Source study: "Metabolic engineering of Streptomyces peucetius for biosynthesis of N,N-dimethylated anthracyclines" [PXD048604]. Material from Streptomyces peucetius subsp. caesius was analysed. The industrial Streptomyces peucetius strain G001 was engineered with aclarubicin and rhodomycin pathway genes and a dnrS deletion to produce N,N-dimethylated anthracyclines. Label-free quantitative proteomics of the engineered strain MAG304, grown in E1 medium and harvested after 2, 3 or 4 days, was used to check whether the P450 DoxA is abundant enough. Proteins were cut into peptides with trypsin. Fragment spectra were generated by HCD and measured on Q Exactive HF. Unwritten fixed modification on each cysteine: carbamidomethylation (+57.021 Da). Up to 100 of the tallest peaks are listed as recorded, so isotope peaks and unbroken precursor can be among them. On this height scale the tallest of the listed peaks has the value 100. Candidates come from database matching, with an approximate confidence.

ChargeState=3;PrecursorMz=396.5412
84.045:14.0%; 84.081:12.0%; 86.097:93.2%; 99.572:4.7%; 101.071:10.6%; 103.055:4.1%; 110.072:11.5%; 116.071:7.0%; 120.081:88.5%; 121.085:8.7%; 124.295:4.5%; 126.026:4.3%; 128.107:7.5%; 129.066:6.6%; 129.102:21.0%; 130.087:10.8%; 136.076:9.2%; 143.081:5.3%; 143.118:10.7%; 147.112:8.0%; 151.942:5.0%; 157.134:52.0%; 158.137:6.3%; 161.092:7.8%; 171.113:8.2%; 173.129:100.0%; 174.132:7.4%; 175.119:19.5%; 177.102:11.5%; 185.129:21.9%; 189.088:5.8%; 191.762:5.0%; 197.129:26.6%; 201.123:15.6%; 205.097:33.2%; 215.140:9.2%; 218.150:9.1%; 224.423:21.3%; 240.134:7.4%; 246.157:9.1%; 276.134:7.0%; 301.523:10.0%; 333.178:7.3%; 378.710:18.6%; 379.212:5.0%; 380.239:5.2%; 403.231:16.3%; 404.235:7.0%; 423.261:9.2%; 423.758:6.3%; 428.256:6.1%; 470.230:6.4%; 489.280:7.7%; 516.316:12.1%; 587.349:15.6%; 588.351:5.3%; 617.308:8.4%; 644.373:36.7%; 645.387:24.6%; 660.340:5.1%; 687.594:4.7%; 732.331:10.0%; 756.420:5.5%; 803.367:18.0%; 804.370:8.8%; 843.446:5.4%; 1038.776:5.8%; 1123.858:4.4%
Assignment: TVALADFHGEK
P(correct): 0.99
Also possible: none close
PTMs: none
Chemical formula: C53H82N14O17
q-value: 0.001
Measured neutral mass: 1186.602 Da
Fragment ions: 147.112 [y1]; 333.178 [y3]; 617.308 [y5]; 732.331 [y6]; 803.367 [y7]; 201.123 [b2]; 129.102 [y1-H2O]; 130.087 [y1-NH3]; 173.129 [a2]; 84.045 [immonium E-H2O]; 84.081 [immonium K-NH3]; 86.097 [immonium L/I]; 110.072 [immonium H]; 120.081 [immonium F]; 121.085 [immonium F 13C]; 174.132 [a2 13C]; 804.370 [y7 13C]